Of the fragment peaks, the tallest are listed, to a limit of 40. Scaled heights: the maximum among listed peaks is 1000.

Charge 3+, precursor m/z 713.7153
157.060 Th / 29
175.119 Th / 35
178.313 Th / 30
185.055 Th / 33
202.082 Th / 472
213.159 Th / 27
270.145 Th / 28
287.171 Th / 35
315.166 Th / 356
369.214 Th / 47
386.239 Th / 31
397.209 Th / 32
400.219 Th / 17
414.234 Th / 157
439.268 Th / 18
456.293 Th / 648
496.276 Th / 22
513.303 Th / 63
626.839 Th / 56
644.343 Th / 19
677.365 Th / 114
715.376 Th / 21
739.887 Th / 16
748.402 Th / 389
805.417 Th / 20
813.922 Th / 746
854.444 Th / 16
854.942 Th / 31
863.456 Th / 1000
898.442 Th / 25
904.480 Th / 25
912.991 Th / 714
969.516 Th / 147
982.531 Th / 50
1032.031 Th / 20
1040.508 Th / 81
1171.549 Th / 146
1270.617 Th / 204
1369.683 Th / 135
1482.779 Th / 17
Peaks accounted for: 175.12 y1 +R, 456.29 y4 +PAL, 982.53 y9, 626.84 y11++ +NR, 677.37 y12++ +T, 748.40 y14++ +AA, 813.92 y15++ +M, 863.46 y16++ +V, 912.99 y17++ +V, 202.08 b2 +SN, 315.17 b3 +I, 414.23 b4 +V, 513.30 b5 +V, 644.34 b6 +M, 715.38 b7 +A, 439.27 y4-NH3, 739.89 y14-NH3++, 854.44 y16-H2O++, 854.94 y16-NH3++, 904.48 y17-NH3++, 185.06 b2-NH3, 397.21 b4-NH3, 496.28 b5-NH3, 287.17 a3, 386.24 a4, 213.16 internal-IV
ID: SNIVVMAATNRPNSIDPALR
Est. probability: 99%
Lower-ranked matches: none
Chemical formula: C90H155N29O29S
Matched intensity: 84%
Bond coverage: 11 of 19
Observed mass: 2138.124 Da
Order not fixed by the main ion series: S1-N2, N10-R11, P12-D16, P17-L19

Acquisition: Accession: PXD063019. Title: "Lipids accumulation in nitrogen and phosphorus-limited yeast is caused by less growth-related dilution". The study's record names Yarrowia lipolytica and Rhodotorula toruloides. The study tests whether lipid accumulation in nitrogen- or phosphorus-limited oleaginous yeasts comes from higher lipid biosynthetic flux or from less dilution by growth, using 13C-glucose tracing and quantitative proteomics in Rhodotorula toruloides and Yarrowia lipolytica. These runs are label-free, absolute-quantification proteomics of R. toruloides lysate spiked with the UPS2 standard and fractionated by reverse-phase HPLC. Recorded for this sample: strain: IFO0880; material: cells; method: label-free data-dependent acquisition, Orbitrap Fusion Lumos. Proteins were proteolysed with trypsin. MS/MS fragmentation: HCD.